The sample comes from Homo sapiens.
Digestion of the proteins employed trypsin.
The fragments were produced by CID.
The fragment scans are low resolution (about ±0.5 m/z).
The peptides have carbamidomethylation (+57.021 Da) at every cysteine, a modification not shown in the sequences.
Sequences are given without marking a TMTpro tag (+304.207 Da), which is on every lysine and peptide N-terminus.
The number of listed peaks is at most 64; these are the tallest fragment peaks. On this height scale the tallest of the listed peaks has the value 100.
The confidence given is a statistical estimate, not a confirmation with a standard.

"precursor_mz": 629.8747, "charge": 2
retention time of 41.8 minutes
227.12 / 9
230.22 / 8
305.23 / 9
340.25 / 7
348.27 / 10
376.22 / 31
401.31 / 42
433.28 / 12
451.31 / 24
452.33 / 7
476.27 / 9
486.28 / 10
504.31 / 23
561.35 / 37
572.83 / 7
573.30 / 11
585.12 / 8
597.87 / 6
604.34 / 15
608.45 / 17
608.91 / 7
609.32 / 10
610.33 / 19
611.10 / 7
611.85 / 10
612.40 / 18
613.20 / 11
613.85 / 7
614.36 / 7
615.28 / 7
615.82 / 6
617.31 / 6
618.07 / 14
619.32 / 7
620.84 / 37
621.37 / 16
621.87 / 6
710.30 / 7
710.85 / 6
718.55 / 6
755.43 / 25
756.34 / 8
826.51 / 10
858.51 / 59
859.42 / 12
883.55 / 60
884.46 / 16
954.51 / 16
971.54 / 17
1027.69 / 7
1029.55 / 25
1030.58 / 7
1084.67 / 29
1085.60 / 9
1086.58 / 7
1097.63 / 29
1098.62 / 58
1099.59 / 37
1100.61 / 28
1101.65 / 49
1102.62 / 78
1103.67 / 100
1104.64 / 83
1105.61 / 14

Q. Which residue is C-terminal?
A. R = arginine.

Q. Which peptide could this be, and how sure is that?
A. AGAGAPELLR
Confidence: high
Other candidates: nothing close

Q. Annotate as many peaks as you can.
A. 348.27 (a1); 376.22 (b1); 401.31 (y3); 433.28 (b2); 476.27 (a3); 486.28 (b3-H2O); 504.31 (b3); 561.35 (b4); 604.34 (a5); 610.33 (y5-NH3); 620.84 (parent-H2O++); 755.43 (y7); 756.34 (y7 13C); 826.51 (y8); 858.51 (b7); 859.42 (b7 13C); 883.55 (y9); 884.46 (y9 13C); 971.54 (b8); 1084.67 (b9); 1085.60 (b9 13C)